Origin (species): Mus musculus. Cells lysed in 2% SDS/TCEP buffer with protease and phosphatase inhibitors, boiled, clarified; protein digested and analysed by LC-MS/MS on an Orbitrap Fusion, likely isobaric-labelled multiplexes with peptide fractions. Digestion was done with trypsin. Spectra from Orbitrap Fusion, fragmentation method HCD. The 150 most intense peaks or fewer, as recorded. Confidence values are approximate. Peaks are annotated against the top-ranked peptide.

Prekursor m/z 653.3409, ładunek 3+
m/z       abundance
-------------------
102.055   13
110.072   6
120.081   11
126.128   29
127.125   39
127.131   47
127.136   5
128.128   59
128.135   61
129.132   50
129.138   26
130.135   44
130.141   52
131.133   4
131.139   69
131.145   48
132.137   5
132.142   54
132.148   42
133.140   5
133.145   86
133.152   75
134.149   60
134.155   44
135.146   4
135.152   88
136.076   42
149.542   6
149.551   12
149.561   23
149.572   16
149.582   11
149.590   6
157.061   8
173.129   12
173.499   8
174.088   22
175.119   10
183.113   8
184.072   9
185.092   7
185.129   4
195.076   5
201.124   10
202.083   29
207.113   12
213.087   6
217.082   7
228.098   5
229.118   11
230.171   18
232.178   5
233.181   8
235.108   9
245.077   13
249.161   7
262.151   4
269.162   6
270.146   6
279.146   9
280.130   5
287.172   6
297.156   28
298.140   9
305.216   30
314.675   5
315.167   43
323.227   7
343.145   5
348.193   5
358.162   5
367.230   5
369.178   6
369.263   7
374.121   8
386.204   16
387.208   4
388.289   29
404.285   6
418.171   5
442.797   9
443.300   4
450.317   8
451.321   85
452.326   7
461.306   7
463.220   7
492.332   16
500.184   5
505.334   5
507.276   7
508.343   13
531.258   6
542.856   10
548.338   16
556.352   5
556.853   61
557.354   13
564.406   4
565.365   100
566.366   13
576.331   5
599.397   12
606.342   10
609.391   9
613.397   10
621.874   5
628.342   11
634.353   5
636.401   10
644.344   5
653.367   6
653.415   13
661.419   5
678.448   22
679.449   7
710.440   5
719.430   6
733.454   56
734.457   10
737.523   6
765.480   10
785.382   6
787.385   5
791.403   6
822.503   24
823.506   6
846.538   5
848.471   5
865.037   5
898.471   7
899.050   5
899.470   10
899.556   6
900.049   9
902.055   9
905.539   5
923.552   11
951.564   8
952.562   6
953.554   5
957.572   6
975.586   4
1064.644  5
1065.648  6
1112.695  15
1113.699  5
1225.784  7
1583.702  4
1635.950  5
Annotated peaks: 451.321 is y1 +K(tmtpro); 565.365 is y2 +N; 678.448 is y3 +L; 765.480 is y4 +S; 822.503 is y5 +G; 923.552 is y6 +T; 202.083 is b2 +NS; 315.167 is b3 +I; 386.204 is b4 +A; 548.338 is y2-NH3; 661.419 is y3-NH3; 905.539 is y6-H2O; 184.072 is b2-H2O; 297.156 is b3-H2O; 298.140 is b3-NH3; 369.178 is b4-NH3; 531.258 is b5-H2O; 644.344 is b6-H2O; 174.088 is a2; 287.172 is a3; 348.193 is int IAY; 358.162 is int LDE; 374.121 is int DEE; 463.220 is int AYLD; 102.055 is E immonium; 136.076 is Y immonium; 305.216 is cleaved tag; 126.128 is reporter; 127.125 is reporter; 127.131 is reporter; 127.136 is reporter; 128.128 is reporter; 128.135 is reporter; 129.132 is reporter; 129.138 is reporter; 130.135 is reporter; 130.141 is reporter; 131.133 is reporter; 131.139 is reporter; 131.145 is reporter; 132.137 is reporter; 132.142 is reporter; 132.148 is reporter; 133.140 is reporter; 133.145 is reporter; 133.152 is reporter; 134.149 is reporter; 134.155 is reporter; 135.146 is reporter; 135.152 is reporter; 387.208 is b4 13C; 452.326 is y1 13C; 566.366 is y2 13C; 679.449 is y3 13C; 823.506 is y5 13C
Best match: NSIAYLDEETGSLNK(tmtpro)
Posterior probability: 0.99
Other contenders: -
Mods: a TMTpro tag on K15; Molecular formula: C78[13C]7H137N19[15N]2O31; Error: +2.2 ppm; Intensity explained: 65%; Bond coverage: 9 of 14; Protein: Collagen alpha-2(I) chain (Col1a2, Q01149); Position in protein: 1280-1294; Residues whose order the peaks leave open: N1-S2, Y5-E9